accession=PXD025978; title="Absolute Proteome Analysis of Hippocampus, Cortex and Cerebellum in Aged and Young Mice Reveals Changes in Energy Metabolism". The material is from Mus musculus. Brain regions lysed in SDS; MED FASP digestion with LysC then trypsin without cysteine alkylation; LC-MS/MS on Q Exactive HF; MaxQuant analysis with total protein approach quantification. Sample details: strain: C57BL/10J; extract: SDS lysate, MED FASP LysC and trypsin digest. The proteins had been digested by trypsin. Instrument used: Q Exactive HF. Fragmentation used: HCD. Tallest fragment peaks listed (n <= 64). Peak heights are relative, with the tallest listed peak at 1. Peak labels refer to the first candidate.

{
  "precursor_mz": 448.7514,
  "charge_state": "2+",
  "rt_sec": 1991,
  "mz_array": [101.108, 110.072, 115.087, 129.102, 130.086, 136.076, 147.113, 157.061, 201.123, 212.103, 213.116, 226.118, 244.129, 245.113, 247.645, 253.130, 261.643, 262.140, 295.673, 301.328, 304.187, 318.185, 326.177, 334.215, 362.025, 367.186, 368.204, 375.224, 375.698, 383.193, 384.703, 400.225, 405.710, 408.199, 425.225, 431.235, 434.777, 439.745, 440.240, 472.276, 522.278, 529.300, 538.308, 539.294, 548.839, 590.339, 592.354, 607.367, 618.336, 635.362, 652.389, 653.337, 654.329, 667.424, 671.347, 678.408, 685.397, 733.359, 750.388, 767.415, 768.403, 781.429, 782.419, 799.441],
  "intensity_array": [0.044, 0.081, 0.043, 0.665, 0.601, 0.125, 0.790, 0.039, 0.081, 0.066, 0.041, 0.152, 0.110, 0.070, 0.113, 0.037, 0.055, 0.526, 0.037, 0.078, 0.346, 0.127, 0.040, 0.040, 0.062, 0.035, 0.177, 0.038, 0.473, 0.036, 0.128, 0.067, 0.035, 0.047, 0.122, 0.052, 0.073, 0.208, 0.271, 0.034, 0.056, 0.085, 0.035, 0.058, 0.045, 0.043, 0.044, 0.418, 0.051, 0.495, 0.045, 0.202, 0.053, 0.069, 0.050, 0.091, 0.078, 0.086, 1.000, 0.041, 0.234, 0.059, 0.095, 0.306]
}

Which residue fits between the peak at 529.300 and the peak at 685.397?
A difference of 156.097 is observed; it matches arginine (R), residue mass 156.101.

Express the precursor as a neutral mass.
That works out to 895.488 Da: (m/z − 1.00728) × 2.

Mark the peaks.
750.39 b7, 147.11 y1, 129.10 y1-H2O, 130.09 y1-NH3, 262.14 y2, 635.36 b6, 375.70 b7 2+, 607.37 a6, 799.44 y7, 440.24 parent-NH3 2+, 439.75 parent-H2O 2+, 368.20 b3, 318.19 b6 2+, 425.23 b4, 244.13 y2-H2O, 782.42 y7-NH3, 733.36 b7-NH3, 529.30 y5, 685.40 y6, 245.11 y2-NH3, 400.23 y7 2+, 212.10 b2, 781.43 y7-H2O, 522.28 b5, 261.64 b5 2+, 618.34 b6-NH3, 408.20 b4-NH3, 101.11 imm(K), 213.12 b4 2+, 375.22 y3, 253.13 b5-NH3 2+, 383.19 GPLD internal, 367.19 b7-NH3 2+, 472.28 y4

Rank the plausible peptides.
PNRGPLDK
P(correct): 0.99

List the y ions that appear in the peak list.
y1, y2, y3, y4, y5, y6 and y7.

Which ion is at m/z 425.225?
m/z 425.225 is labelled b4, which refers to the first 4 residues (PNRG), charge 1+.

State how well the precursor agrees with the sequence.
The deviation from the calculated m/z of 448.7511 is +0.8 ppm.